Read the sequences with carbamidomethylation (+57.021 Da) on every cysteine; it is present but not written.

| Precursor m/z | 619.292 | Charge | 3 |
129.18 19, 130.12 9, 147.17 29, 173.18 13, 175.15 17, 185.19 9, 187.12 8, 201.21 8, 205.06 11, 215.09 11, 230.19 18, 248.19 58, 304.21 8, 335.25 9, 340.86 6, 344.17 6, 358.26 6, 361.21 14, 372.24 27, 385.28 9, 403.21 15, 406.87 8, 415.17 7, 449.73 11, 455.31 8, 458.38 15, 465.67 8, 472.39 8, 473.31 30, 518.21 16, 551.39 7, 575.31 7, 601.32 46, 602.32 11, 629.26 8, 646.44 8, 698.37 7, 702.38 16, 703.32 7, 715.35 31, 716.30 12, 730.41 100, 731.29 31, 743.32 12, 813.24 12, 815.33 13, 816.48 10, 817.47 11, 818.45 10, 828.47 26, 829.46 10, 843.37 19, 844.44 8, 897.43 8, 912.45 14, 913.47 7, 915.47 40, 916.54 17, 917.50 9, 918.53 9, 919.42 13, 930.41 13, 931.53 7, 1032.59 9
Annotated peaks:
* 129.18 = a1
* 175.15 = y1
* 304.21 = y2
* 358.26 = y6-H3PO4++
* 385.28 = b3
* 403.21 = y3
* 415.17 = y7-H3PO4++
* 458.38 = y8-H3PO4++
* 465.67 = b8++
* 472.39 = b4
* 518.21 = y4
* 601.32 = b5
* 602.32 = b5 isotope
* 629.26 = y5-NH3
* 646.44 = y5
* 715.35 = y6-H3PO4
* 716.30 = y6-H3PO4 isotope
* 730.41 = b6
* 731.29 = b6 isotope
* 813.24 = y6
* 843.37 = b7
* 844.44 = b7 isotope
* 912.45 = b8-H2O
* 913.47 = b8-H2O isotope
* 915.47 = y8-H3PO4
* 916.54 = y8-H3PO4 isotope
* 930.41 = b8
* 931.53 = b8 isotope
Possible peptides:
1. RIDSEEISLS[+79.9663]QDVER	99%
Modifications: phosphorylation on S10
Chemical formula: C72H123N22O33P
Share of listed intensity explained: 52%
Bonds covered: 12 of 14
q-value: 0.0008
Protein: Regulator of Ty1 transposition protein 107 (RTT107, P38850)
Organism: Saccharomyces cerevisiae
Residues the ladder does not order: R1-D3

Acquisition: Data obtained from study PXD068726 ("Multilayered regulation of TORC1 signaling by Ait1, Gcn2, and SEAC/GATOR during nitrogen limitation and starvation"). organism=Saccharomyces cerevisiae. The digest was prepared with trypsin. The instrument in this experiment was Orbitrap Fusion Lumos. Fragments were measured at unit resolution, so match them within 0.5 m/z.